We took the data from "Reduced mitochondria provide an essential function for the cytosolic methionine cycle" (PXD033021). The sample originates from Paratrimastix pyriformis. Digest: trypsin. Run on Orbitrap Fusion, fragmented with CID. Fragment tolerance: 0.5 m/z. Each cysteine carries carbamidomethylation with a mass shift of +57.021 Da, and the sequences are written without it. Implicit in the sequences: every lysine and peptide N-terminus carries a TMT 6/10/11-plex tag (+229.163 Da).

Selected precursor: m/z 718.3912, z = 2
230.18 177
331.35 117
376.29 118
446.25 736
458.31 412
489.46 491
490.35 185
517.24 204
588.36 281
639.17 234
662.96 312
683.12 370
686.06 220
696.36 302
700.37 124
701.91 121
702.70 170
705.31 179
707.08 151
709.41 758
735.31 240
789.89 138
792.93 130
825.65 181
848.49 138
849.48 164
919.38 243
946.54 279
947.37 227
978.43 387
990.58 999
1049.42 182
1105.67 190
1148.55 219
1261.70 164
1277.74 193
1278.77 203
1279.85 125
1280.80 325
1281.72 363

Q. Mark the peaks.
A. 458.31 = y4, 848.49 = y7, 919.38 = y8, 990.58 = y9, 1105.67 = y10, 331.35 = b1, 446.25 = b2, 517.24 = b3, 588.36 = b4, 735.31 = b5, 849.48 = b6, 978.43 = b7, 1049.42 = b8, 1148.55 = b9, 1261.70 = b10, 489.46 = a3, 709.41 = precursor-H2O++

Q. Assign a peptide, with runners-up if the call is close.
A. TDAAFNEAVLR (99%)

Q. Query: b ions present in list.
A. b1, b2, b3, b4, b5, b6, b7, b8, b9 and b10.

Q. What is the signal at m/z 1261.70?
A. m/z 1261.70 is b10: the first 10 residues (TDAAFNEAVL), charge 1+.

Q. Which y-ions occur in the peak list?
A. y4, y7, y8, y9 and y10.